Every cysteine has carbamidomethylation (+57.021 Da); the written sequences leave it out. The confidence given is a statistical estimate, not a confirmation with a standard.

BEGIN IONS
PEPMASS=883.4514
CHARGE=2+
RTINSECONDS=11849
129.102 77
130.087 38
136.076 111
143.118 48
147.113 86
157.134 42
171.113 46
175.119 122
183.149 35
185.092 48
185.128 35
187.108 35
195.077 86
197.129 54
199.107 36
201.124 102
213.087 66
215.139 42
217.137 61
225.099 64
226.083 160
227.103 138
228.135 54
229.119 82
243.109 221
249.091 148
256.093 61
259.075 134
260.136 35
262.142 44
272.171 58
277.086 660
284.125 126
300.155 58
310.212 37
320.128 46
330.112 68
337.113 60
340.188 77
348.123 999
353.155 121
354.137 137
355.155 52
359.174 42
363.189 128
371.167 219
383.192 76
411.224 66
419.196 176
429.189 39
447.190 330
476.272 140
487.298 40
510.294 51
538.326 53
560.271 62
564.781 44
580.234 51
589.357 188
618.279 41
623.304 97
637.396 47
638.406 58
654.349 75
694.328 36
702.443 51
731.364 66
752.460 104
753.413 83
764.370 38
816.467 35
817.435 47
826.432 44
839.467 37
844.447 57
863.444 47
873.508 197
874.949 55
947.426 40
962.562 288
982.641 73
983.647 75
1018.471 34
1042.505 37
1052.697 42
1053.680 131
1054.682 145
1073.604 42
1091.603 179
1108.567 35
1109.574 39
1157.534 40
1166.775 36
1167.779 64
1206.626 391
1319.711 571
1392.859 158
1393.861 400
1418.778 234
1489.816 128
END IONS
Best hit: M(ox)EAVLDEPYILLTDK
Reliability: 0.99
Mods: oxidation on M1
Calculated monoisotopic mass: 1764.8856 Da
Error: +1.5 ppm
Bond coverage: 12 of 14
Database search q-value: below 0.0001
Explained peaks: y1-H2O (129.102), y1-NH3 (130.087), Imm-Y (136.076), int AV-CO (143.118), y1 (147.113), int AV (171.113), int LT-H2O (197.129), int EP-CO (199.107), int LD-CO (201.124), b2-CH4SO (213.087), int LT (215.139), int EP (227.103), int LD (229.119), a2 (249.091), b2-H2O (259.075), y2 (262.142), b2 (277.086), b3-CH4SO (284.125), int EAV (300.155), a3 (320.128), b3-H2O (330.112), b3 (348.123), y3 (363.189), b4-CH4SO (383.192), a4 (419.196), b4 (447.190), y4 (476.272), b5 (560.271), y5 (589.357), y6 (702.443), y8 (962.562), y9 (1091.603), y10 (1206.626), y11 (1319.711), y12 (1418.778), y13 (1489.816)

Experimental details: Conditions of this sample: organism: Synechococcus; treatment: cyanophage infection. The proteins underwent trypsin digestion. Acquired on Q Exactive with HCD.